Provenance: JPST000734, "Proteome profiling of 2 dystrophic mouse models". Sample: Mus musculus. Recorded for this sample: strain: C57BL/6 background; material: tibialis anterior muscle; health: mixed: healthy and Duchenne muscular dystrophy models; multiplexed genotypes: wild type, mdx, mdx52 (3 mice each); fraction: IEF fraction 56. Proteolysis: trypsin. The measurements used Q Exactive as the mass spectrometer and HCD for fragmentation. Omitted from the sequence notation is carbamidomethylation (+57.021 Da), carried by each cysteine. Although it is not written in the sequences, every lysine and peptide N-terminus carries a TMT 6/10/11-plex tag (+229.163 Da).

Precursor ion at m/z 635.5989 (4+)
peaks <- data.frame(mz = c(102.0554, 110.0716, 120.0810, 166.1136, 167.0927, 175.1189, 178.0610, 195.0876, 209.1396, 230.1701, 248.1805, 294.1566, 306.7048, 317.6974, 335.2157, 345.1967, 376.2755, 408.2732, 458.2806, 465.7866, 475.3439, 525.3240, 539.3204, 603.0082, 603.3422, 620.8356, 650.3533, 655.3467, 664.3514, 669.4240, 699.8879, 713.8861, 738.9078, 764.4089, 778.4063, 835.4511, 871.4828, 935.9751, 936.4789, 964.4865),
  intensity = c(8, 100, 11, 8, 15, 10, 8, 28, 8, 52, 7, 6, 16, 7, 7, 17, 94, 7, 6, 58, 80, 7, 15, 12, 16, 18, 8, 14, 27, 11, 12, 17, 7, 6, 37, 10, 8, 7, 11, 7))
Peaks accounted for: y1 (376.2755), y2 (475.3439), y3 2+ (306.7048), y4 (669.4240), y4 2+ (335.2157), y6 (871.4828), y10 2+ (650.3533), b1 (345.1967), b2 (458.2806), b3 2+ (408.2732), b4 2+ (465.7866), b5 2+ (539.3204), b6 2+ (620.8356), b7 2+ (664.3514), b8 2+ (713.8861), b9 2+ (778.4063), b12 2+ (935.9751), b13 2+ (964.4865), b7-H2O 2+ (655.3467), internal-GH-CO (167.0927), internal-GH (195.0876), internal-GHV (294.1566), imm(E) (102.0554), imm(H) (110.0716), imm(F) (120.0810), whole tag (230.1701), b12 2+ isotope (936.4789)
Proposed sequence: DLKDFM(diox)SVELSDGHVK [fairly confident, 90%]
Modifications: dioxidation on M6
Precursor mass error: +2.2 ppm
Explained intensity: 85%
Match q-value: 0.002
From protein: Laminin subunit alpha-2 (Lama2, Q60675)
Precursor neutral mass: 2538.366 Da